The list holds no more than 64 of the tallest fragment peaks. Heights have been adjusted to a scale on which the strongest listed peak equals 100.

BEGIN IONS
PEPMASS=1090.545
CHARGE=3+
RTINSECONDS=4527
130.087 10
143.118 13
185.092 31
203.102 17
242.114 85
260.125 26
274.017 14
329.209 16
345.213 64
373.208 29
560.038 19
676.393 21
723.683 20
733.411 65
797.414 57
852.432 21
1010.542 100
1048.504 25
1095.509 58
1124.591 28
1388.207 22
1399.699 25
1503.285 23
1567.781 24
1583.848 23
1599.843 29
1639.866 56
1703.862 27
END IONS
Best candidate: TTGIVLDSGDGVTHNVPIYEGYALPH[Carbamidomethyl]AIM[Oxidation]R (25%); or TTGIVLDSGDGVTHNVPIYEGYALP[Oxidation]H[Carbamidomethyl]AIMR (10%)
Neutral mass: 3268.613 Da
Explained peaks, assuming the first: {"b2-H2O": 185.092, "b2": 203.102, "b3-H2O": 242.114, "b3": 260.125, "a4": 345.213, "b4": 373.208, "y6-CH4SO": 733.411, "y6": 797.414, "y14²⁺": 852.432, "y25²⁺": 1399.699, "y14-CH4SO": 1639.866, "y14": 1703.862}

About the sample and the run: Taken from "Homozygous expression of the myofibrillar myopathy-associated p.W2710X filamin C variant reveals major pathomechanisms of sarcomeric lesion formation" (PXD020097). This one is from Mus musculus. Sample details: material: soleus muscle fiber sarcoplasm, laser-microdissected; extract: tryptic digest. Proteolysis: trypsin. MS used: Q Exactive.